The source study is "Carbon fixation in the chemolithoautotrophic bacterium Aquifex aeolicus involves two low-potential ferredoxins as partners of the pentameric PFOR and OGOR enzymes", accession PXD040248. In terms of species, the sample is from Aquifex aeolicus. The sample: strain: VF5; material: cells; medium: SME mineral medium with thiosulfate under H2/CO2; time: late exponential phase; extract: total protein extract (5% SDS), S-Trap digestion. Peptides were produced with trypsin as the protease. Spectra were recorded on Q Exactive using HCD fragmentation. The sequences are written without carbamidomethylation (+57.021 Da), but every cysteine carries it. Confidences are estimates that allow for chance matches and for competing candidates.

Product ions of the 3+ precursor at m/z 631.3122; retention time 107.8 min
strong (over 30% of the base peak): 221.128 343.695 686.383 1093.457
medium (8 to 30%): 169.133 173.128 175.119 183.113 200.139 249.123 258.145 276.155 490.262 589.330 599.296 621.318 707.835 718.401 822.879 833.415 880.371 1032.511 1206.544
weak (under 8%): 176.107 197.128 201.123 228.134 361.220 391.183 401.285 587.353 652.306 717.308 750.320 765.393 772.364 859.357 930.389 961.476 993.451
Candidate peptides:
* YAGTHGYLDDIPVESVR: 90%
Modified residues: none | Theoretical neutral mass: 1890.9112 Da | Mass error: +1.9 ppm | Explained intensity: 45% | Source protein: ATP synthase subunit alpha (atpA, O66907) | Location: 439-455 | Organism: Aquifex aeolicus | Measured neutral mass: 1890.915 Da | Order not shown by the fragments: Y1-Y7, L8-D10, S15-V16
Fragment matches: 175.119 -> y1 +R, 361.220 -> y3 +SV, 490.262 -> y4 +E, 589.330 -> y5 +V, 686.383 -> y6 +P, 343.695 -> y6++, 750.320 -> b7, 1093.457 -> b10 +LDD, 1206.544 -> b11 +I, 652.306 -> b12++ +P, 169.133 -> internal PV-CO, 197.128 -> internal PV